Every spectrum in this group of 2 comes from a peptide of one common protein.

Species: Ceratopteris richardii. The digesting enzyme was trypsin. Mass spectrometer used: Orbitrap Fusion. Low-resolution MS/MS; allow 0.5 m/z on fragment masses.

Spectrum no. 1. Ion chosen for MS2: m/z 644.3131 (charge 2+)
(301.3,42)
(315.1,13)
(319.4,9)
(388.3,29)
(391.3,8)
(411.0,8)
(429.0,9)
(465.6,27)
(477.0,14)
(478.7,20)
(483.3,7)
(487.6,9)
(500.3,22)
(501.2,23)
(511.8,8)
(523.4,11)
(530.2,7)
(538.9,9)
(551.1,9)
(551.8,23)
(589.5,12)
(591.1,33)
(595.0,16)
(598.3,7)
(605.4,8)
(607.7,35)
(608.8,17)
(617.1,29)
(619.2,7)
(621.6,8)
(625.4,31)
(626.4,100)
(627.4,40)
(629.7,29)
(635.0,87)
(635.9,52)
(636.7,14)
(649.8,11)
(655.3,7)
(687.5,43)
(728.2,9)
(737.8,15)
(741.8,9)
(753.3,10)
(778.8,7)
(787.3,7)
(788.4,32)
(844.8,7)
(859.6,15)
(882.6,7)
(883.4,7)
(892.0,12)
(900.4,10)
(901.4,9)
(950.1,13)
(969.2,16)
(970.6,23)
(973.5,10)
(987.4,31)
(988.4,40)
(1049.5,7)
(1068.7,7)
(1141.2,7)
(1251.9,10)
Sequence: GEQNATADLSPGK
Probability: 0.99
Fragment assignments: y_3 301.3, y_4 388.3, y_7 687.5, y_8 788.4, y_9 859.6, y_10 973.5, y_10²⁺ 487.6, b_3 315.1, b_5 500.3, b_8 787.3, b_9 900.4, b_10 987.4, y_6-H2O 598.3, b_5-NH3 483.3, b_7-NH3 655.3, b_9-H2O 882.6, b_10-NH3 970.6, parent-H2O²⁺ 635.0

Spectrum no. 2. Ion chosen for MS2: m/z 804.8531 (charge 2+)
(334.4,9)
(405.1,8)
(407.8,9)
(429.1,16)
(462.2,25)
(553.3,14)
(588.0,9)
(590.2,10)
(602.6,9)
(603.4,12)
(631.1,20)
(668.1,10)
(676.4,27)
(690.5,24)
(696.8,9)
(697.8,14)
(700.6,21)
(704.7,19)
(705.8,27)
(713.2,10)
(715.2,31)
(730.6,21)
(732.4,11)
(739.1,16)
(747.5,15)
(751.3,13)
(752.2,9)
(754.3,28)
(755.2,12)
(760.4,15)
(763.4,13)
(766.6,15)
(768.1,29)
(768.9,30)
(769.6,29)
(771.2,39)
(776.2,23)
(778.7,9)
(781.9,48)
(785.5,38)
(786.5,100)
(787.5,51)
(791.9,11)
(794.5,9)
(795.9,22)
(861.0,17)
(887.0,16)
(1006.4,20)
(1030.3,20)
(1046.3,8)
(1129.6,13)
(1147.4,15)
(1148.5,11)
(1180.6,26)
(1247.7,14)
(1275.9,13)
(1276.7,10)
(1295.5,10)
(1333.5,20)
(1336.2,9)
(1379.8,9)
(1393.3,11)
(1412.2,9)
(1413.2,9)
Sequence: VVDDSSDESNVEGTR
Probability: 0.99
Fragment assignments: y_4 462.2, y_9 1006.4, y_11 1180.6, y_12 1295.5, y_13²⁺ 705.8, b_4 429.1, b_6 603.4, b_11 1147.4, b_13 1333.5, b_11-H2O 1129.6, parent-H2O²⁺ 795.9, b_11 iso1 1148.5

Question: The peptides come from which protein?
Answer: AIG1-type G domain-containing protein (KP509_01G052900, A0A8T2VGX8).

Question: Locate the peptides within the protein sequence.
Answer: GEQNATADLSPGK (384-396), VVDDSSDESNVEGTR (397-411).

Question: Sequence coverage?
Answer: The peptides include 28 of the 1387 residues of the protein (2%).